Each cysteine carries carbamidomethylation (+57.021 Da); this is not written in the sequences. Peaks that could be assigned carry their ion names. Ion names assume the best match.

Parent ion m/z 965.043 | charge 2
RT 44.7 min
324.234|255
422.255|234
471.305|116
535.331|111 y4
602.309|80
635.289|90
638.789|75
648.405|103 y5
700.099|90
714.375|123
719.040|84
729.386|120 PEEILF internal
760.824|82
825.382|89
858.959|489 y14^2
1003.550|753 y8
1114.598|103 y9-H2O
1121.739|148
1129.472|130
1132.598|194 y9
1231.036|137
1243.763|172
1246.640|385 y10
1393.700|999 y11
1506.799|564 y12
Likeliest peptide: VIPLIFNEPEEILFQK (confident, 99%)
Elemental formula: C93H145N19O25
Calculated mass: 1928.0659 Da
Cleavages seen: 8 of 15
Residues whose order the peaks leave open: V1-I2, P3-L4, P9-E11, L13-K16

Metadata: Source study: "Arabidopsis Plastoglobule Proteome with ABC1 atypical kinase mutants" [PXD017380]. The sample was prepared from Arabidopsis thaliana. Recorded for this sample: strain: Col-0; time: 2.5 weeks growth; medium: soil, 16 hour photoperiod. Protease used: trypsin. Recorded on Q Exactive.